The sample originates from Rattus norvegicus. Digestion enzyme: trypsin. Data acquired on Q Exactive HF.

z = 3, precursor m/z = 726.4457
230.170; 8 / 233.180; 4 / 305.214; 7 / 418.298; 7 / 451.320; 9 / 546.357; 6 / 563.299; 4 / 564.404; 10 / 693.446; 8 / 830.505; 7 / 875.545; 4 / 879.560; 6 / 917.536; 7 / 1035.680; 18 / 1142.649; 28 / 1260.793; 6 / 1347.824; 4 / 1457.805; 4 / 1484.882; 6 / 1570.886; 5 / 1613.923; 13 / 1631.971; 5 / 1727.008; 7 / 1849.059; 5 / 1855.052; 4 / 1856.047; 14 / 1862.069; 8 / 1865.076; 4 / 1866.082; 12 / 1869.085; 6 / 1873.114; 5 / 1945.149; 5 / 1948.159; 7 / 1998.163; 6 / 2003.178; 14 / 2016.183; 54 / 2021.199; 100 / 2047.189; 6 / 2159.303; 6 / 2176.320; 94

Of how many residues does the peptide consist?
Residue count: 11.

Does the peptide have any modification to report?
Yes (a TMTpro tag on the N-terminus, a TMTpro tag on K4 and a TMTpro tag on K11).

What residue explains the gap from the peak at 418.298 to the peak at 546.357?
The interval measures 128.059 and matches glutamine (Q), residue mass 128.059.

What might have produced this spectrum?
[+304.2071]-LQGK[+304.2071]PQSHELK[+304.2071] - 0.99

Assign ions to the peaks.
305.214 cleaved tag, 418.298 b(1), 451.320 y(1), 546.357 b(2), 564.404 y(2), 693.446 y(3), 830.505 y(4), 917.536 y(5), 1035.680 b(4), 1142.649 y(7), 1260.793 b(6), 1347.824 b(7), 1484.882 b(8), 1613.923 b(9), 1631.971 y(9), 1727.008 b(10)

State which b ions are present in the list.
b1, b2, b4, b6, b7, b8, b9 and b10.

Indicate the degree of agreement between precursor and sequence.
The error is +0.1 ppm, given a calculated m/z of 726.4456.